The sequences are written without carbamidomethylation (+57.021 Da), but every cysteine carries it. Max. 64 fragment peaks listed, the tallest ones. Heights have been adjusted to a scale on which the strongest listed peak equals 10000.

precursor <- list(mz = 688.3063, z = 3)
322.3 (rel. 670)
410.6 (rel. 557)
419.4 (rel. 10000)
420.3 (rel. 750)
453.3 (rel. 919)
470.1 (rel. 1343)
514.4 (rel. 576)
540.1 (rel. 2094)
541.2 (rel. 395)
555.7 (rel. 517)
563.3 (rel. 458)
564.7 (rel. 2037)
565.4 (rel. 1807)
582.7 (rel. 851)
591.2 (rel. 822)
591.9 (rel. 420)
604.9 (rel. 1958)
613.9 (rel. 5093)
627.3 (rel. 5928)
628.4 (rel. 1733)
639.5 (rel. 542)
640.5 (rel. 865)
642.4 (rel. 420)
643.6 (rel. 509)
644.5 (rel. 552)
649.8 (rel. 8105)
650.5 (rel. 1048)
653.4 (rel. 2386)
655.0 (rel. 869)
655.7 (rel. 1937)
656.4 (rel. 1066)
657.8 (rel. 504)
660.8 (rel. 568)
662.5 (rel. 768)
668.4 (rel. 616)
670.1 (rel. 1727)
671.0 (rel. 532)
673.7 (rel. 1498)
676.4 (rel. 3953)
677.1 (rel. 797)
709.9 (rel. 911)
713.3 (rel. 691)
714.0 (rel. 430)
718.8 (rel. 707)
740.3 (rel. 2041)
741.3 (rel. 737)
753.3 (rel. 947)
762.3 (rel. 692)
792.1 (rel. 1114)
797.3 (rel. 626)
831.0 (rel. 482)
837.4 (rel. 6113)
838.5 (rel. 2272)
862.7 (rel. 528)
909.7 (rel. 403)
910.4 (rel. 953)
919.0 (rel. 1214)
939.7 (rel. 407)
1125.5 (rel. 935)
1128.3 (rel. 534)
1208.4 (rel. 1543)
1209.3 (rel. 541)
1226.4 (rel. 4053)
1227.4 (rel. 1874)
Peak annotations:
mz,ion
322.3,y2
419.4,y7++
453.3,y3
470.1,y8++ or b4
514.4,b9-H3PO4++
540.1,y4
541.2,y4 iso1
563.3,b9++
564.7,b10-H3PO4++
582.7,y10-H2O++
591.9,y10++
604.9,b10-H2O++
613.9,b10++
627.3,y5
628.4,y5 iso1
640.5,y11-H2O++
653.4,b11-H2O++
655.7,parent-H3PO4+++
662.5,b11++
668.4,b6-H3PO4
670.1,b12-H3PO4++
709.9,b12-H2O++
713.3,b13-H3PO4++
718.8,b12++
740.3,y6
741.3,y6 iso1
753.3,b13-H2O++
762.3,b13++
837.4,y7
838.5,y7 iso1
919.0,y15++
1125.5,b9
1208.4,b10-H2O
1209.3,b10-H2O iso1
1226.4,b10
1227.4,b10 iso1
Possible sequences:
  IIKDES(ph)DDETPISSMFR: 0.99
Modified residues: phosphorylation on S6 | Elemental formula: C84H136N21O35PS | Intensity explained: 69% | Cleavages seen: 9 of 16 | Precursor neutral mass: 2061.897 Da

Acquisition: Sample species: Arabidopsis thaliana. The sample: material: guard cell protoplasts; extract: phosphopeptides (HAMMOC enrichment). The protein sample was treated with trypsin for digestion. Instrument | LTQ Orbitrap. Expect fragment mass errors of up to 0.5 m/z.